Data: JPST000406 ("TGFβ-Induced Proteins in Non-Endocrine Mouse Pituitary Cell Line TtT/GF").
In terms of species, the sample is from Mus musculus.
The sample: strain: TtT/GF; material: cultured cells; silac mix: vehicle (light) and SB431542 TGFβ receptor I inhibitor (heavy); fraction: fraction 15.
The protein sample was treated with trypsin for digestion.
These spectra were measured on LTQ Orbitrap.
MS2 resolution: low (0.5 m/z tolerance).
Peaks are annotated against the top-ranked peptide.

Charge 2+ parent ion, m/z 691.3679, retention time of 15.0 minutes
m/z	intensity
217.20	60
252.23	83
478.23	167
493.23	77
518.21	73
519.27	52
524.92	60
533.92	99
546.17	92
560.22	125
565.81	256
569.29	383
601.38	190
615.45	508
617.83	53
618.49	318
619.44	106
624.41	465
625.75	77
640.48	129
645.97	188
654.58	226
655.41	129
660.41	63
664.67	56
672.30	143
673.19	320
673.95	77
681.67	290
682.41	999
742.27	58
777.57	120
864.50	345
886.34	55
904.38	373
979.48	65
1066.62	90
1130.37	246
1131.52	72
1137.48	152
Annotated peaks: a2 at 217.20 | y2 at 252.23 | y4 at 478.23 | b5 at 518.21 | y9-18^2 at 524.92 | y9^2 at 533.92 | y10-18^2 at 560.22 | b10^2 at 565.81 | y10^2 at 569.29 | b11^2 at 615.45 | y11^2 at 625.75 | y5 at 640.48 | p-18^2 at 682.41 | b7 at 742.27 | y6 at 777.57 | y7 at 864.50 | b8-18 at 886.34 | b8 at 904.38 | y8 at 979.48 | y9 at 1066.62 | b10 at 1130.37 | b10 iso1 at 1131.52 | y10 at 1137.48
Likeliest peptide: MIASDSHR[+6.0201]PEVK[+6.0201]
Estimated probability: 99%
Other possibilities: n/a
Modifications: a heavy SILAC label on R8 and a heavy SILAC label on K12
Formula: C45[13C]12H96N18O19S
Calculated monoisotopic mass: 1380.7222 Da
Mass error: -0.7 ppm
Matched intensity: 62%
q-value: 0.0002
Protein's organism: Mus musculus
Order not shown by the fragments: P9-E10